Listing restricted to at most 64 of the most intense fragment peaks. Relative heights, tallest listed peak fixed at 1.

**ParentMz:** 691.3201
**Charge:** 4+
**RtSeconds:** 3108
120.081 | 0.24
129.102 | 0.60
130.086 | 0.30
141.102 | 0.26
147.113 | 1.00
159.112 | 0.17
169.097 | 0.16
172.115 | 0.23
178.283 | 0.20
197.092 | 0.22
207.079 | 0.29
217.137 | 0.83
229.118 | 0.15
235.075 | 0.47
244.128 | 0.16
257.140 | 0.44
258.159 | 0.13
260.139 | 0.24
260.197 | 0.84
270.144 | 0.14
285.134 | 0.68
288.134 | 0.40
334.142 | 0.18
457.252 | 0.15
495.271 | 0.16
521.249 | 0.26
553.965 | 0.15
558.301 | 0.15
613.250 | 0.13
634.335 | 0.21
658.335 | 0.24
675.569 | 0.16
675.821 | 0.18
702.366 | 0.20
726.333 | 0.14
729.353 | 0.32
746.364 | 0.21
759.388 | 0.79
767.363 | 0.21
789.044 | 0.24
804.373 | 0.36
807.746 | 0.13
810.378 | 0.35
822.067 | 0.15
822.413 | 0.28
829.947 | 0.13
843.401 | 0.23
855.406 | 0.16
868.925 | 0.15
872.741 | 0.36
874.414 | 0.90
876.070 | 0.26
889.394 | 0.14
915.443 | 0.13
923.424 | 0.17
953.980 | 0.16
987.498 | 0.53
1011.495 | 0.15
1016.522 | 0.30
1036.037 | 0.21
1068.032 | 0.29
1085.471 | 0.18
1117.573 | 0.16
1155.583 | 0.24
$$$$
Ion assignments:
- 147.113: y1
- 874.414: y8
- 260.197: y2
- 759.388: y7
- 129.102: y1-18
- 987.498: y9
- 235.075: b2
- 810.378: y20(3+)
- 130.086: y1-17
- 207.079: a2
- 120.081: immonium F
- 843.401: y21(3+)
- 767.363: y19(3+)
- 702.366: y6
- 334.142: b3
- 558.301: y10(2+)
- 270.144: b3-64
Candidate sequences:
- M(+15.99)SVEDFDRLFEM(+15.99)DKIDGPSEEIK | 0.90
Chemical formula: C118H184N28O44S2; Matched intensity: 40%; Bonds covered: 10 of 22; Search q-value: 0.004

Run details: Proteins were digested with trypsin. The instrument in this experiment was Q Exactive.